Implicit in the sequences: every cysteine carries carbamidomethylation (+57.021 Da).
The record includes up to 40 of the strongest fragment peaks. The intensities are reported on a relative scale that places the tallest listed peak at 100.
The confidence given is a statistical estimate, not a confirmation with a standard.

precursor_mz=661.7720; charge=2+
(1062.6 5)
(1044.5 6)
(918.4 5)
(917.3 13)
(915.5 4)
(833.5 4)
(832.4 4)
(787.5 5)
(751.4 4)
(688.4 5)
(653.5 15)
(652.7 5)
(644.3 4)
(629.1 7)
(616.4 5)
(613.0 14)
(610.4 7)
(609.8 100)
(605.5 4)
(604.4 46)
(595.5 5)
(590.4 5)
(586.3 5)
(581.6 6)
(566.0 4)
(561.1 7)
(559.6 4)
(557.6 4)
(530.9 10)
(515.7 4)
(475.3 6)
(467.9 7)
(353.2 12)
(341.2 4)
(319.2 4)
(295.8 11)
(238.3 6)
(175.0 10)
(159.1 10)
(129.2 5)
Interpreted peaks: 319.2: y3, 590.4: y5, 353.2: y6++, 467.9: y9++, 561.1: y10++, 604.4: y11++, 688.4: y6-NH3, 917.3: y9-NH3, 1044.5: b10-NH3, 175.0: y1 or a2, 159.1: imm W, 918.4: y9-NH3 iso1
Peptide candidates:
#1 DSWGGDDDRGSR (prob. 99%)
Chemical formula: C51H75N19O23 | Calculated monoisotopic mass: 1321.5283 Da | Precursor error: +0.9 ppm | Explained intensity: 33% | Backbone bonds with an ion: 6 of 11 | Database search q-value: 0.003 | Residues whose order the peaks leave open: G4-D6, D8-R9, G10-R12

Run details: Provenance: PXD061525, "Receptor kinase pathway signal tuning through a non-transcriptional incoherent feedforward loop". Sample species: Arabidopsis thaliana. Recorded for this sample: treatment: CLE45 peptide; material: roots; dose: 20 nM; time: 3 h treatment; extract: anti-GFP immunoprecipitate, gel lane 15-250 kDa. Proteolysis: trypsin. For these measurements the instrument was Orbitrap Fusion. Fragment masses are of low resolution, good to about 0.5 m/z.